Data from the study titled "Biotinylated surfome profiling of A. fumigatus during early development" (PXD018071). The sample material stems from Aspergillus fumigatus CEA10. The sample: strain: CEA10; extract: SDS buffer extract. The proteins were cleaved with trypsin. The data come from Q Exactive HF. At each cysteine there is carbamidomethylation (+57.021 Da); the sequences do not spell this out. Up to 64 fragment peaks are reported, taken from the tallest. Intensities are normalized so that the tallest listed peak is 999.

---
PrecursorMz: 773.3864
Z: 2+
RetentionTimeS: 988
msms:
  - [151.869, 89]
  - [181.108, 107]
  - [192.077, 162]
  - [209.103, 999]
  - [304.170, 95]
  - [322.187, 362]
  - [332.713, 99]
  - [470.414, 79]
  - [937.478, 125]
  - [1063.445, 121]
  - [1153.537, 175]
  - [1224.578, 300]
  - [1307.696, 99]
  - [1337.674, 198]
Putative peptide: AHLASEGGVEEYRK, fairly high, 90%
Modified residues: none | Chemical formula: C66H104N20O23 | Theoretical neutral mass: 1544.7583 Da | Precursor error: -0.0 ppm | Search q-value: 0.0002 | Neutral mass: 1544.758 Da | Order not shown by the fragments: A1-H2, S5-E6, G7-K14
Peak annotations: a2 = 181.108, b2 = 209.103, b3 = 322.187, y8 = 937.478, y10 = 1153.537, y11 = 1224.578, y12 = 1337.674